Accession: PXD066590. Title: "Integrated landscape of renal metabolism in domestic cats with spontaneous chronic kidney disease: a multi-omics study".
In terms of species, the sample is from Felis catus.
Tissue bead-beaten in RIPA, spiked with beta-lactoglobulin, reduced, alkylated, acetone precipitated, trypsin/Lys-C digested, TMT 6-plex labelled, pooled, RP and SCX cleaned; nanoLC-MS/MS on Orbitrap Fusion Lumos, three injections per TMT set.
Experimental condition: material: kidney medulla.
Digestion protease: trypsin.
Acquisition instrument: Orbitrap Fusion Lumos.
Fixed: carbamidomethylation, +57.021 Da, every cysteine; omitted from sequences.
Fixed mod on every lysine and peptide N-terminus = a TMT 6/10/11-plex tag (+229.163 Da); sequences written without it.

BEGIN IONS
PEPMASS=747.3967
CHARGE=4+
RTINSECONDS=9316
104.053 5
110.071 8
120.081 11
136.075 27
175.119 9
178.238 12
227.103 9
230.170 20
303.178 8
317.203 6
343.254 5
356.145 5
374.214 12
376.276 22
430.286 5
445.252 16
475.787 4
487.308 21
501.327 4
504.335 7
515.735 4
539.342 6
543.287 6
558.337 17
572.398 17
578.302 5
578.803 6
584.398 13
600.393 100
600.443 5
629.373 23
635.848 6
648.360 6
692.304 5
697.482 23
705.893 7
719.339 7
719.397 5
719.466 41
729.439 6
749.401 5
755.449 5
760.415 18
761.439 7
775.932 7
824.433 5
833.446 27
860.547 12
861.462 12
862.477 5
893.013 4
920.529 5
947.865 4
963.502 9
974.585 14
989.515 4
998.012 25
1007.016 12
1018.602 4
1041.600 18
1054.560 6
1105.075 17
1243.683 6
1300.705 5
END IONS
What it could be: {"ILAGLYNPGDGHIDPYSLTMALAAGAR": "99%"}
Mods: only the fixed ones | Elemental formula: C131[13C]4H213N34[15N]O39S | Monoisotopic mass: 2985.5585 Da | Intensity explained: 48% | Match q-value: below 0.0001 | Observed mass: 2985.558 Da
Annotation:
104.053 → Imm-M
110.071 → Imm-H
136.075 → Imm-Y
175.119 → y1
230.170 → intact tag
303.178 → y3
343.254 → b1
374.214 → y4
445.252 → y5
558.337 → y6
584.398 → b4
629.373 → y7
697.482 → b5
719.397 → b12++
760.415 → y8
775.932 → b13++
824.433 → b14-H2O++
833.446 → b14++
860.547 → b6
861.462 → y9
963.502 → b16++
974.585 → b7
998.012 → b17-H2O++
1007.016 → b17++
1054.560 → b18-H2O++
1105.075 → b19-H2O++
1243.683 → b10
1300.705 → b11